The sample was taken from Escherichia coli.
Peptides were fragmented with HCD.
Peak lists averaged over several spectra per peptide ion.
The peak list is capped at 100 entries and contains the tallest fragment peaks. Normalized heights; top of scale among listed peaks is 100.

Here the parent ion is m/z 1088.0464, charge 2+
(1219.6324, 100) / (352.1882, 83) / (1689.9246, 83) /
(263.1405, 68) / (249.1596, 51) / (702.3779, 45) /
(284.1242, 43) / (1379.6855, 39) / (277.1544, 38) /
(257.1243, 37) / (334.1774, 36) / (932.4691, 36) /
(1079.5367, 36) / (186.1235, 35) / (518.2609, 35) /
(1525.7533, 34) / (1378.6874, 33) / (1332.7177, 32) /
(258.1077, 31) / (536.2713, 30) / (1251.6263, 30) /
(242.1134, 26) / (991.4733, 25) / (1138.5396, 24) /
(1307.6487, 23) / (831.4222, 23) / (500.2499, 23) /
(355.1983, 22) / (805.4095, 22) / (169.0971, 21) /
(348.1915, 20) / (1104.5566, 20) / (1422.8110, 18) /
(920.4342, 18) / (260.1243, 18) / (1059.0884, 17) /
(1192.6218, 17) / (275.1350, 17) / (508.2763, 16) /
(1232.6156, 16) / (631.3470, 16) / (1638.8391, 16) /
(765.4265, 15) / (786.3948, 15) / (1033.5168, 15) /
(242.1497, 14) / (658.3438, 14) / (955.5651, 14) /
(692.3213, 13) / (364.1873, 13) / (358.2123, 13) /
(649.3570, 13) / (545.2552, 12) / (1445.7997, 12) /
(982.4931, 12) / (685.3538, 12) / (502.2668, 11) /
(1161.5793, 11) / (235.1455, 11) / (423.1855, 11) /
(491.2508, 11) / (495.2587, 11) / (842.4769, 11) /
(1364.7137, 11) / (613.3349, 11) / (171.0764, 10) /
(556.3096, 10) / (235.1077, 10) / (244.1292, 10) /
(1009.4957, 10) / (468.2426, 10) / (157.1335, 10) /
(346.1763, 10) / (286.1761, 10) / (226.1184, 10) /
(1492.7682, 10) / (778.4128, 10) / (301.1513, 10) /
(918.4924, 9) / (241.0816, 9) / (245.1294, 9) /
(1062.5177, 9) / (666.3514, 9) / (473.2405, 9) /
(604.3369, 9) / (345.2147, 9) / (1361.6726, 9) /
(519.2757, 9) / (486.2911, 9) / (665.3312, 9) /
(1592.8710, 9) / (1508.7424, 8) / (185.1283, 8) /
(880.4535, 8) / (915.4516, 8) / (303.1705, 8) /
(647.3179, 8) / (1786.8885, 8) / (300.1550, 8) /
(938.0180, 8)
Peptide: YLSTALFADLFTEK(cm)ELQQ [0.90]
Mods: carboxymethylation on K14
Calculated monoisotopic mass: 2174.0783 Da
Explained intensity: 26%
Bond coverage: 7 of 17
Source protein: Cysteine synthase A (cysK, P0ABK5)
Residues: 306-323
Taxon: Escherichia coli
Order taken from the database: Y1-L2, T4-A5, A8-D9, L10-L16
Identified fragments:
  275.1350 y(2)
  1379.6855 y(11)
  277.1544 b(2)
  364.1873 b(3)
  536.2713 b(5)
  649.3570 b(6)
  982.4931 b(9)
  257.1243 y(2)-H2O
  258.1077 y(2)-NH3
  685.3538 y(5)-H2O
  915.4516 y(7)-H2O
  1062.5177 y(8)-H2O
  1361.6726 y(11)-H2O
  1508.7424 y(12)-H2O
  346.1763 b(3)-H2O
  518.2609 b(5)-H2O
  631.3470 b(6)-H2O
  778.4128 b(7)-H2O
  249.1596 a(2)
  508.2763 a(5)
  1079.5367 prec-NH3++
  242.1134 int(STA-H2O)
  260.1243 int(STA)
  286.1761 int(TAL)
  300.1550 int(ADL)
  491.2508 int(LFTE)